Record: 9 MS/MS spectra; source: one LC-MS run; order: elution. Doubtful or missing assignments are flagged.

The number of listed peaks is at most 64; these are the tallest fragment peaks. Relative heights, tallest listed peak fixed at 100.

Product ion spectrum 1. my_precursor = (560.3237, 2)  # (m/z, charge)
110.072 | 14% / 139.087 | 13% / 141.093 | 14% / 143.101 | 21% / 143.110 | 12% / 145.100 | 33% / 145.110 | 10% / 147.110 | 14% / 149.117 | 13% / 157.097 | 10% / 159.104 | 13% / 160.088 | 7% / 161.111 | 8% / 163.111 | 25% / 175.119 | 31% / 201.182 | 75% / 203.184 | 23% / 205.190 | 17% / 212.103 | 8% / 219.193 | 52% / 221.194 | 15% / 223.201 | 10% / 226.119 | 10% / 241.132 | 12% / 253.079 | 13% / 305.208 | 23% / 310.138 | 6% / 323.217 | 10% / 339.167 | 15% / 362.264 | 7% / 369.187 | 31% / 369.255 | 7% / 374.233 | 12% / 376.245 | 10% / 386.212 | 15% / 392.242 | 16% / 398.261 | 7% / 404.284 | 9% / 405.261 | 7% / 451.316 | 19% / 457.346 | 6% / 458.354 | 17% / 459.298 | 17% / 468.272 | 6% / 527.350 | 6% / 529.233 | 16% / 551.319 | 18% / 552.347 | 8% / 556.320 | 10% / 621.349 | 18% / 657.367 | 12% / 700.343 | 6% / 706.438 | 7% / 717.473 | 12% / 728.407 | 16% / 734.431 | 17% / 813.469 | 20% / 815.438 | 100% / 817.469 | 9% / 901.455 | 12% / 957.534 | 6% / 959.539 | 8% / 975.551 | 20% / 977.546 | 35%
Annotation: 175.119 (y1 +R); 386.212 (y3 +PN); 556.320 (y5 +GL); 657.367 (y6 +T); 728.407 (y7 +A); 392.242 (b1 +[iTRAQ8plex]-S); 621.349 (b4 +ATG); 734.431 (b5 +L); 369.187 (y3-NH3); 813.469 (b6-H2O); 706.438 (a5); 551.319 (precursor-H2O^2)
Top candidate: [iTRAQ8plex]-SATGLPNR - uncertain / [iTRAQ8plex]-SATGIPNR - uncertain
The I/L forms fit the peaks equally well.

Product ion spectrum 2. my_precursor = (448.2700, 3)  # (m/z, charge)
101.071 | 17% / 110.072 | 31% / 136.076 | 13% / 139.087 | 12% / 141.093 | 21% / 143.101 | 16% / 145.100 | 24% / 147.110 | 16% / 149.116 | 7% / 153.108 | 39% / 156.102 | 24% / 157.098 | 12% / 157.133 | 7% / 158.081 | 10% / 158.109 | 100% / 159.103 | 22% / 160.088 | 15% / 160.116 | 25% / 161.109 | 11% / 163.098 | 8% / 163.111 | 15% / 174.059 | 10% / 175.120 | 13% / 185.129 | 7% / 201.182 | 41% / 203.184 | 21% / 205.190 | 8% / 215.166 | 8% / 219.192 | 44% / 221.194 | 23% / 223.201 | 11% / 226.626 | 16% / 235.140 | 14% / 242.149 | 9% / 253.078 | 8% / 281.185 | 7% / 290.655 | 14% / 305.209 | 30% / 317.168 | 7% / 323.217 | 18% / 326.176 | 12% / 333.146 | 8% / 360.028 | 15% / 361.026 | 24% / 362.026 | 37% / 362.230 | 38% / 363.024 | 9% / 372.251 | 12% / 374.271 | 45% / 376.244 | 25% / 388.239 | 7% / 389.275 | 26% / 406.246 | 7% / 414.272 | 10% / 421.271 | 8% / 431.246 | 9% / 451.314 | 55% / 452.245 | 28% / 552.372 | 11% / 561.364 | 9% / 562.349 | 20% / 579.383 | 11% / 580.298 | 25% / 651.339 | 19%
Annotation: 451.314 (y1 +K[iTRAQ8plex]); 452.245 (b1 +[iTRAQ8plex]-M[Oxidation]); 580.298 (b2 +Q); 651.339 (b3 +A); 561.364 (y3-H2O); 562.349 (y3-NH3); 101.071 (immonium Q); 305.209 (cleaved tag)
Top candidate: [iTRAQ8plex]-M[Oxidation]QAIGAK[iTRAQ8plex] - favoured

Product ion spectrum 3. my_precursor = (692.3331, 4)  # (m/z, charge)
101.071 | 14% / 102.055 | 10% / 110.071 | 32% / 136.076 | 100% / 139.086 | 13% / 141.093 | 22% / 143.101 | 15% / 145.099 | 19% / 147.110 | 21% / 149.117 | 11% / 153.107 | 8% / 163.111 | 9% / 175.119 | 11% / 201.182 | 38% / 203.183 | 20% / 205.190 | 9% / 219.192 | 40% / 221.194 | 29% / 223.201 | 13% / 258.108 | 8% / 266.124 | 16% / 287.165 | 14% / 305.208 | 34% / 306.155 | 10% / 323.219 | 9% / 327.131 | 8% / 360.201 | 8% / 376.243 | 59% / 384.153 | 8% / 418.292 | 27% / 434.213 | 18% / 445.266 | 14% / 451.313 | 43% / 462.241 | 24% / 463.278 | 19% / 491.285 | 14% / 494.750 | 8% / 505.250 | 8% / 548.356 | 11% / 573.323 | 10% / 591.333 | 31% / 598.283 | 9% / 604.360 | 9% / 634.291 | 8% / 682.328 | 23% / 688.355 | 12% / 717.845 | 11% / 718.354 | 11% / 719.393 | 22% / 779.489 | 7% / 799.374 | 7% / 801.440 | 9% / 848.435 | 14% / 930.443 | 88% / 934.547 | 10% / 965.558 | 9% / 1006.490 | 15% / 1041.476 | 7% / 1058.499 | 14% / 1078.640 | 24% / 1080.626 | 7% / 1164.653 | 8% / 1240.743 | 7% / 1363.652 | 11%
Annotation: 175.119 (y1 +R); 462.241 (y3 +WT); 634.291 (y5 +GD); 930.443 (y9); 1058.499 (y10 +Q); 598.283 (y11^2 +H); 1363.652 (y13 +PA); 682.328 (y13^2); 717.845 (y14^2 +A); 799.374 (y15^2 +Y); 376.243 (b1 +[iTRAQ8plex]-A); 463.278 (b2 +S); 591.333 (b3 +Q); 719.393 (b4 +Q); 848.435 (b5 +E); 1006.490 (b7 +TG); 1041.476 (y10-NH3); 445.266 (b2-H2O); 573.323 (b3-H2O); 258.108 (internal-QE); 266.124 (internal-HQ); 306.155 (internal-PAH); 327.131 (internal-YY); 384.153 (internal-GYY); 434.213 (internal-PAHQ); 101.071 (immonium Q); 102.055 (immonium E); 110.071 (immonium H); 136.076 (immonium Y)
Top candidate: [iTRAQ8plex]-ASQQETGYYAPAHQPGAAGDWTR - secure
Precursor mass error: -2.4 ppm | Intensity explained: 53% | Cleavages seen: 15 of 22 | Peptide ends: one end was not made by the enzyme | Residues whose order the peaks leave open: T6-G7, P11-A12, P15-A18, G19-D20, W21-T22

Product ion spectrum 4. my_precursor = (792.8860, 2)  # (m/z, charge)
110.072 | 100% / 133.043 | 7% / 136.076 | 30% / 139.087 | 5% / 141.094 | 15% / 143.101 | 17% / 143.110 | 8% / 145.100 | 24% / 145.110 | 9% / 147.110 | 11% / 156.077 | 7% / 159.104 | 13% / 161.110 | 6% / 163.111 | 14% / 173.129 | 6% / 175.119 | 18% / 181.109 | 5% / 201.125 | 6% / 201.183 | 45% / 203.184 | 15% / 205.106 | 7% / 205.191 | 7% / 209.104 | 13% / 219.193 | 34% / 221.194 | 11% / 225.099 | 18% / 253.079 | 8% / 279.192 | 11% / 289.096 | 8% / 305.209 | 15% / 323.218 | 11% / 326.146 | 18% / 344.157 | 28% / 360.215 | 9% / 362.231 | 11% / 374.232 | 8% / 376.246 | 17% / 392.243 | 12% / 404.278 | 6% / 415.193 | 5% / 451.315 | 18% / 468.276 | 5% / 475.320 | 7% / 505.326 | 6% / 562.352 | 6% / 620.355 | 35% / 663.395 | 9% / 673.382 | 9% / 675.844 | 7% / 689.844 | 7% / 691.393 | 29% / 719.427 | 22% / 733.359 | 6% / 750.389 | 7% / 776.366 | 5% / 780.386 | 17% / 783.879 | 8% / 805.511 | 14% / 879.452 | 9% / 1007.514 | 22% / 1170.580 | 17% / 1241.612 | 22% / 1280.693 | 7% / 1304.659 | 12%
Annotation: 344.157 (y3 +HST); 415.193 (y4 +A); 392.243 (b1 +[iTRAQ8plex]-S); 505.326 (b2 +L); 620.355 (b3 +D); 719.427 (b4 +V); 879.452 (b5 +C[Carbamidomethyl]); 1007.514 (b6 +Q); 1170.580 (b7 +Y); 1241.612 (b8 +A); 689.844 (b9^2 +H); 733.359 (b10^2 +S); 326.146 (y3-H2O); 783.879 (precursor-H2O^2); 110.072 (immonium H); 133.043 (immonium C(cam)); 136.076 (immonium Y)
Top candidate: [iTRAQ8plex]-SLDVC[Carbamidomethyl]QYAHST - secure
Precursor mass error: +1.1 ppm | Intensity explained: 38% | Cleavages seen: 10 of 10 | Peptide ends: one end was not made by the enzyme | Residues whose order the peaks leave open: none

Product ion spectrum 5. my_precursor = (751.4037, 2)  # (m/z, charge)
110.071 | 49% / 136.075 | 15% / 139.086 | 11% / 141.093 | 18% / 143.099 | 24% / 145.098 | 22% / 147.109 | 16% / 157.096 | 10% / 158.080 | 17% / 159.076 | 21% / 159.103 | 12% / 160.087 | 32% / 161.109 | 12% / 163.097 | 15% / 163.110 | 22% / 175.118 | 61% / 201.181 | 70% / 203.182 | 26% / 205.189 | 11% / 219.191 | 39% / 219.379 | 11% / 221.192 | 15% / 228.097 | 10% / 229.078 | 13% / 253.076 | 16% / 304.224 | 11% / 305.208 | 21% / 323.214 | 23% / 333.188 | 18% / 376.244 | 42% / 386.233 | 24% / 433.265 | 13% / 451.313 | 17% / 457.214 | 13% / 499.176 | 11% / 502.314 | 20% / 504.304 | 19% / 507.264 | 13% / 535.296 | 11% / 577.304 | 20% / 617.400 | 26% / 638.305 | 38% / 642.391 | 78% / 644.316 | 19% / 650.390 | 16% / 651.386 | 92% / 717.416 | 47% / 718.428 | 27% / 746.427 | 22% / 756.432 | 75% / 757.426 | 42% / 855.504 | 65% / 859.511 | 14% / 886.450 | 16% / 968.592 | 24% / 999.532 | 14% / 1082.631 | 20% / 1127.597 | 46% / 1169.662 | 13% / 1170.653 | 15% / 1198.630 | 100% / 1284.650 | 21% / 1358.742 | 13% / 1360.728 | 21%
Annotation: 175.118 (y1 +R); 333.188 (y3 +SA); 642.391 (y6 +PVL); 756.432 (y7 +N); 855.504 (y8 +V); 968.592 (y9 +L); 1082.631 (y10 +N); 1169.662 (y11 +S); 159.076 (b2 +TG); 228.097 (b3-H2O)
Top candidate: TGSSSNLVNPVLSAR - uncertain / TGSSSNIVNPVLSAR - uncertain
The I/L forms fit the peaks equally well.

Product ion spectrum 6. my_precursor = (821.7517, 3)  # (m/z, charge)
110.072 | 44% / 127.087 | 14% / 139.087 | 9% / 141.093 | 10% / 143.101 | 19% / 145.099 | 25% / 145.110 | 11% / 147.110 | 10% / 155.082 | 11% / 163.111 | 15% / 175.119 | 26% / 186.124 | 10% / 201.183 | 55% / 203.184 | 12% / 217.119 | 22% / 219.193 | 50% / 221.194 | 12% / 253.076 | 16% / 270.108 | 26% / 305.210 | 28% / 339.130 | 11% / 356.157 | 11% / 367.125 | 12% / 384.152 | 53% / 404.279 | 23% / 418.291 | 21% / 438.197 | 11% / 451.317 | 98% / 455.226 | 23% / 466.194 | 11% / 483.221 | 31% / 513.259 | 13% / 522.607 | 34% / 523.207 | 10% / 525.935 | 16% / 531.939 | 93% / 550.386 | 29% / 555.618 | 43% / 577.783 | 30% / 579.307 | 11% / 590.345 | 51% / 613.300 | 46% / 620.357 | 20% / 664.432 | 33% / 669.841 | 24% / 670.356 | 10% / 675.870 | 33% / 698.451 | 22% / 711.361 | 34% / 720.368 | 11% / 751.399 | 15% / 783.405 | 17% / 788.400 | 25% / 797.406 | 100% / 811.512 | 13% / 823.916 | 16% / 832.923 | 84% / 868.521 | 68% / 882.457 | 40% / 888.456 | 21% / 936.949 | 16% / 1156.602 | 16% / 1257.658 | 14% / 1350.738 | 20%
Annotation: 175.119 (y1 +R); 1156.602 (y10); 1257.658 (y11 +T); 936.949 (y16^2); 404.279 (b1 +[iTRAQ8plex]-V); 590.345 (b3 +AD); 720.368 (y6-H2O); 110.072 (immonium H)
Top candidate: [iTRAQ8plex]-VADPEHDHTGFLTEYVATR at M+1 - favoured

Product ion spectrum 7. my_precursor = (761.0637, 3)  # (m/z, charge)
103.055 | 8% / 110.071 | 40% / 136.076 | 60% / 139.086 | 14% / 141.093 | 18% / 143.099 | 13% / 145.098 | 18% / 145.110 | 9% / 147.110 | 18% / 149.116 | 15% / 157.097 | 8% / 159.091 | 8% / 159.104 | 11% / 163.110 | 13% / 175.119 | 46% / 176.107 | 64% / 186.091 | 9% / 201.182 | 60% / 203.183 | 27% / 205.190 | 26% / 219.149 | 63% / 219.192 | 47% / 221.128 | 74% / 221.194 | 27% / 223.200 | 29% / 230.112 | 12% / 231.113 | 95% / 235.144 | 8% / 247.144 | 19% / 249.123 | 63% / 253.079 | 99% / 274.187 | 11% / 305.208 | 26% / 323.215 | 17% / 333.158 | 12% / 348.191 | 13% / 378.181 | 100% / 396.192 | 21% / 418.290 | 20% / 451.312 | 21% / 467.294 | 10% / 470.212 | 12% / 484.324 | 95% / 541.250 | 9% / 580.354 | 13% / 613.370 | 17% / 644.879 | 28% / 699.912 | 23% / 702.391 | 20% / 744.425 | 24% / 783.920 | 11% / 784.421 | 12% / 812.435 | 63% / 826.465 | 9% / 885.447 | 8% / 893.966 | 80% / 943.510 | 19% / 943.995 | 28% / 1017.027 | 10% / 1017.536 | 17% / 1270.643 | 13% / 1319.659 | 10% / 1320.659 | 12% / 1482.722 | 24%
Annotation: 175.119 (y1 +R); 274.187 (y2 +V); 484.324 (y4 +PI); 613.370 (y5 +E); 580.354 (y7^2 +NK[iTRAQ8plex]); 644.879 (y8^2 +E); 702.391 (y9^2 +D); 783.920 (y10^2 +Y); 812.435 (y11^2 +G); 893.966 (y12^2 +Y); 1017.027 (y14^2 +FV); 249.123 (b2 +FT); 396.192 (b3 +F); 467.294 (y4-NH3); 885.447 (y12-NH3^2); 231.113 (b2-H2O); 378.181 (b3-H2O); 221.128 (a2); 219.149 (internal-FV-CO); 247.144 (internal-FV); 348.191 (internal-TFV); 136.076 (immonium Y); 784.421 (y10^2 M+1); 1017.536 (y14^2 M+1)
Top candidate: FTFVYGYDENK[iTRAQ8plex]EPIVR - secure
Precursor mass error: -1.8 ppm | Intensity explained: 52% | Cleavages seen: 12 of 15 | Residues whose order the peaks leave open: F1-T2, N10-K11, P13-I14

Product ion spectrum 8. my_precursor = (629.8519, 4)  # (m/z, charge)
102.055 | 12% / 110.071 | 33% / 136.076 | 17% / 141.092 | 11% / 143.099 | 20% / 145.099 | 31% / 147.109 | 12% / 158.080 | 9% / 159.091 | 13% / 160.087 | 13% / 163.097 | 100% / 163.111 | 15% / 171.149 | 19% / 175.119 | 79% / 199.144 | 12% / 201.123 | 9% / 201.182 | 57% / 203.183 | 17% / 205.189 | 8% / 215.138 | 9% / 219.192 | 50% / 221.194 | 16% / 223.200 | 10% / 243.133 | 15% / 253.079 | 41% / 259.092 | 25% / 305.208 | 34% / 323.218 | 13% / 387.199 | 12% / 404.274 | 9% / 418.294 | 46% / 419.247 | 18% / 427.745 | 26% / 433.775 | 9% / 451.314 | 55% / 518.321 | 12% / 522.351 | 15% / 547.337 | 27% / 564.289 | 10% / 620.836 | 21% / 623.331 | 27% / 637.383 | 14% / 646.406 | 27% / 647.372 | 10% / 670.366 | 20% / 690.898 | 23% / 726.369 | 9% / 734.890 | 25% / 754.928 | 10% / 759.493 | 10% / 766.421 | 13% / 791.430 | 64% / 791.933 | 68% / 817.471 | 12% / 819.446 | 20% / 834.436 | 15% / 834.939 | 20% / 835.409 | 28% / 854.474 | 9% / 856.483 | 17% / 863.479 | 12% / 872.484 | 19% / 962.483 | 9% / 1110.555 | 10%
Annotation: 451.314 (y1 +K[iTRAQ8plex]); 522.351 (y2 +A); 637.383 (y3 +D); 766.421 (y4 +E); 518.321 (b2 +[iTRAQ8plex]-NV); 835.409 (b5 +SDD); 690.898 (b7^2 +IK[iTRAQ8plex]); 754.928 (b8^2 +Q); 819.446 (b9^2 +E); 102.055 (immonium E)
Top candidate: [iTRAQ8plex]-NVSDDIK[iTRAQ8plex]QEIEDAK[iTRAQ8plex] - probable
Precursor mass error: -4.5 ppm | Intensity explained: 14% | Cleavages seen: 9 of 13 | Peptide ends: one end was not made by the enzyme | Residues whose order the peaks leave open: N1-V2, S3-D5, I6-K7

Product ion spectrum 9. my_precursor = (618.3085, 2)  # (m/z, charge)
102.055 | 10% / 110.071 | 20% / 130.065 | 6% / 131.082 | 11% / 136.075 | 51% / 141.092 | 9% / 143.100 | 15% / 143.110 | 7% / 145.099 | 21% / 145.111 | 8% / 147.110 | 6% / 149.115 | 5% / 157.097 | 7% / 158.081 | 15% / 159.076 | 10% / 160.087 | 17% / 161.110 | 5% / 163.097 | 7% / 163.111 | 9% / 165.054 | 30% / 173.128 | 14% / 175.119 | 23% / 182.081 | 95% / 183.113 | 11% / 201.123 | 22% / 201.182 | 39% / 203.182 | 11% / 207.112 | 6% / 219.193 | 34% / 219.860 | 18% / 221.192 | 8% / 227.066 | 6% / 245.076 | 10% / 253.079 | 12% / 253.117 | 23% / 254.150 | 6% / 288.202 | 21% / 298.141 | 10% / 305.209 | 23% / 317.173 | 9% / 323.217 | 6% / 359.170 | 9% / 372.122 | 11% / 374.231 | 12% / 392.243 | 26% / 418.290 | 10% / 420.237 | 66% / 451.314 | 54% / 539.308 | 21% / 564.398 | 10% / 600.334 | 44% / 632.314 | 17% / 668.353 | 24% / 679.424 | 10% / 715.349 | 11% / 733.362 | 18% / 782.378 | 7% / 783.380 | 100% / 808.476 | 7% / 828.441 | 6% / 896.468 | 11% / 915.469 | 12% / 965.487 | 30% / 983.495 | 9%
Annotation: 182.081 (y1 +Y); 253.117 (y2 +A); 392.243 (b1 +[iTRAQ8plex]-S); 539.308 (b2 +F); 668.353 (b3 +E); 783.380 (b4 +D); 896.468 (b5 +I); 983.495 (b6 +S); 965.487 (b6-H2O); 102.055 (immonium E); 136.075 (immonium Y); 305.209 (cleaved tag)
Top candidate: [iTRAQ8plex]-SFEDISAY - secure
Precursor mass error: +0.0 ppm | Intensity explained: 35% | Cleavages seen: 7 of 7 | Peptide ends: one end was not made by the enzyme | Residues whose order the peaks leave open: none

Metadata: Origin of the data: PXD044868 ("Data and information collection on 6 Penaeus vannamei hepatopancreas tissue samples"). This one is from Penaeus vannamei. Recorded for this sample: material: hepatopancreas; treatment: white spot syndrome virus infection; time: 12 h post infection. The protease used was trypsin. MS used: Q Exactive HF.